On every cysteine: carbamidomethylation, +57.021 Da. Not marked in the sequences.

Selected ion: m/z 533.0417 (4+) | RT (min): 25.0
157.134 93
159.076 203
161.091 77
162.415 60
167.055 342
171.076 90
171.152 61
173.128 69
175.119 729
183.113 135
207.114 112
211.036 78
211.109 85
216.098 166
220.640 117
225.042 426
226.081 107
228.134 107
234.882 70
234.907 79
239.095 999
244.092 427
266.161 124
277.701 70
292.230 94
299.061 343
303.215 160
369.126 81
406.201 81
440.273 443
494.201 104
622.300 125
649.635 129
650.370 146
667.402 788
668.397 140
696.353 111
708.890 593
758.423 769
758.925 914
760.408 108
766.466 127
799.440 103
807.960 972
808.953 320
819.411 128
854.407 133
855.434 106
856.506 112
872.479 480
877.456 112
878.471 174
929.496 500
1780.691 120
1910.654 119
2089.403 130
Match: SAINEVVTREYTVNIHKR
How sure: very high, 99%
Competing matches: none
Cleavages seen: 11 of 17
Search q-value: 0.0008
Neutral mass: 2128.138 Da
Peaks accounted for: 807.960: y13++, 758.925: y12++ isotope, 667.402: y5, 758.423: y12++, 175.119: y1, 708.890: y11++, 929.496: y15++, 872.479: y14++, 440.273: y3, 244.092: internal NE, 159.076: b2, 216.098: internal NE-CO, 303.215: y2, 650.370: y5-NH3, 766.466: y6, 266.161: internal HK, 220.640: y3++, 696.353: b7-NH3, 226.081: internal NE-H2O, 228.134: internal IN, 799.440: y13-NH3++

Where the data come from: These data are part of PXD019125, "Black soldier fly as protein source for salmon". The sample derives from Salmo salar. The sample: material: skin mucus; time: 7 weeks of feeding. Digestion of the proteins employed trypsin. These are HCD spectra acquired on Q Exactive.